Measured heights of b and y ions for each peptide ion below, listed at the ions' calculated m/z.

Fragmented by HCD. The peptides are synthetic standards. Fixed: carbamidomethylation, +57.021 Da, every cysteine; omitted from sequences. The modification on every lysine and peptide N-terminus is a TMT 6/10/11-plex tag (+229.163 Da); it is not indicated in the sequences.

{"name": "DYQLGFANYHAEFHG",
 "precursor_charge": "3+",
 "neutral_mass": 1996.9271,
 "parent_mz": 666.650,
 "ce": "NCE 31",
 "peakList": {"213.098": [37, "y2"],"345.197": [9, "b1"],"349.156": [22, "y6++"],"360.167": [18, "y3"],"430.688": [11, "y7++"],"487.709": [15, "y8++"],"489.209": [12, "y4"],"508.260": [13, "b2"],"523.228": [18, "y9++"],"560.246": [41, "y5"],"596.762": [13, "y10++"],"625.273": [8, "y11++"],"636.319": [82, "b3"],"697.305": [46, "y6"],"719.851": [20, "b10++"],"749.403": [26, "b4"],"755.370": [15, "b11++"],"806.425": [100, "b5"],"819.891": [46, "b12++"],"860.369": [14, "y7"],"893.425": [25, "b13++"],"953.493": [24, "b6"],"974.411": [19, "y8"],"1024.530": [11, "b7"],"1045.449": [17, "y9"],"1138.573": [14, "b8"],"1249.538": [11, "y11"],"1301.636": [11, "b9"]}}

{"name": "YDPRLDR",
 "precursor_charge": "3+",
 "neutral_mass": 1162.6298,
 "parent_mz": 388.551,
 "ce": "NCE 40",
 "peakList": {"175.119": [81, "y1"],"280.169": [11, "y4++"],"290.146": [10, "y2"],"328.696": [100, "y5++"],"386.209": [11, "y6++"],"393.234": [33, "b1"],"403.230": [38, "y3"],"508.260": [88, "b2"]}}

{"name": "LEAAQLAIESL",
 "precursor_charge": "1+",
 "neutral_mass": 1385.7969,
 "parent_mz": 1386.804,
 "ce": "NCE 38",
 "peakList": {"219.134": [1, "y2"],"343.254": [35, "b1"],"472.297": [77, "b2"],"543.334": [69, "b3"],"614.371": [70, "b4"],"742.430": [100, "b5"],"855.514": [44, "b6"],"926.551": [31, "b7"],"1039.635": [5, "b8"],"1168.677": [2, "b9"]}}

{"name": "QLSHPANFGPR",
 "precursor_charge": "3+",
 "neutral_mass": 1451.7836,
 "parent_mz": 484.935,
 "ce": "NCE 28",
 "peakList": {"175.119": [2, "y1"],"272.172": [1, "y2"],"329.193": [8, "y3"],"348.206": [36, "b4++"],"358.229": [8, "b1"],"379.701": [100, "y7++"],"396.732": [4, "b5++"],"432.250": [11, "b6++"],"448.230": [4, "y8++"],"471.313": [12, "b2"],"476.262": [10, "y4"],"489.272": [6, "b7++"],"558.345": [51, "b3"],"562.806": [1, "b8++"],"590.305": [28, "y5"],"591.317": [20, "b9++"],"661.342": [19, "y6"],"695.404": [37, "b4"],"758.394": [47, "y7"]}}

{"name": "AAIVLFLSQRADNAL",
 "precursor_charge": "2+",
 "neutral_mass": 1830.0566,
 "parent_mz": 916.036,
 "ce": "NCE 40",
 "peakList": {"132.102": [1, "y1"],"301.207": [64, "b1"],"372.244": [100, "b2"],"485.328": [73, "b3"],"584.397": [56, "b4"],"659.347": [3, "y6"],"664.916": [3, "b10++"],"697.481": [41, "b5"],"700.435": [1, "b11++"],"757.948": [11, "b12++"],"787.406": [4, "y7"],"814.970": [2, "b13++"],"844.549": [23, "b6"],"874.438": [8, "y8"],"957.633": [7, "b7"],"987.522": [6, "y9"],"1044.666": [1, "b8"],"1134.590": [10, "y10"],"1247.674": [9, "y11"],"1346.743": [11, "y12"],"1459.827": [4, "y13"],"1530.864": [5, "y14"]}}

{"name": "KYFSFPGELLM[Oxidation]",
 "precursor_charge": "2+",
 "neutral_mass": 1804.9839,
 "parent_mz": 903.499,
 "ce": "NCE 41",
 "peakList": {"166.053": [71, "y1"],"279.137": [42, "y2"],"566.334": [90, "b5++"],"587.428": [59, "b1"],"614.860": [9, "b6++"],"643.371": [76, "b7++"],"675.338": [4, "y6"],"707.892": [100, "b8++"],"750.491": [31, "b2"],"764.434": [4, "b9++"],"897.560": [50, "b3"],"984.592": [80, "b4"],"1131.660": [62, "b5"],"1285.734": [18, "b7"],"1414.777": [32, "b8"]}}